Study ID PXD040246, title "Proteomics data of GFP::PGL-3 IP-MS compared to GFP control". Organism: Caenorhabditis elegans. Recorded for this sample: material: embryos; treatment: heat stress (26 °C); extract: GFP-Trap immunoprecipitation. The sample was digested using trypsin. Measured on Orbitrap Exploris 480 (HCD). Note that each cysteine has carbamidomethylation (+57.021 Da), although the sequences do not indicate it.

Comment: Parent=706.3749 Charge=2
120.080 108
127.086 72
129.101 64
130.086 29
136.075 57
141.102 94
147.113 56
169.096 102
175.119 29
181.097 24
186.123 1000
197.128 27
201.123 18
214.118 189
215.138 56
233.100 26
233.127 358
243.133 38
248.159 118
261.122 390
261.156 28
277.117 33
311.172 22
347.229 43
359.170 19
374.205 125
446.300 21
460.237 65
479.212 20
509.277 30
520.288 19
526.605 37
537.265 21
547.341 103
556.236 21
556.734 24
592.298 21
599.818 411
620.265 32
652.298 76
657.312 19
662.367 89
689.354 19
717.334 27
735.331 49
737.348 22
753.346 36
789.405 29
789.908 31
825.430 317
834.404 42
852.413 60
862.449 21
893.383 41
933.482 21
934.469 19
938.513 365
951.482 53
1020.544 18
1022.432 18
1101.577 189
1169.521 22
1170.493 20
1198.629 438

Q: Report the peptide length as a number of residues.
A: Length: 12 residues.

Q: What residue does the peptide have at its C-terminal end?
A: That is lysine (K).

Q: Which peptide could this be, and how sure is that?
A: NVPYLYDTVVTK
P(correct): 99%

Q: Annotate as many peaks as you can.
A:
- 186.123: a2
- 1198.629: y10
- 599.818: y10++
- 261.122: internal PY
- 938.513: y8
- 233.127: internal PY-CO
- 825.430: y7
- 214.118: b2
- 1101.577: y9
- 374.205: internal PYL
- 248.159: y2
- 547.341: y5
- 662.367: y6
- 652.298: internal PYLYD
- 129.101: y1-H2O
- 136.075: imm Y
- 147.113: y1
- 347.229: y3
- 753.346: internal PYLYDT
- 130.086: y1-NH3
- 197.128: internal VP
- 311.172: b3
- 537.265: internal PYLY
- 446.300: y4
- 479.212: internal YDTV
- 201.123: internal TV

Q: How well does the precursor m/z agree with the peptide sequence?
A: The error is -3.0 ppm, given a calculated m/z of 706.3770.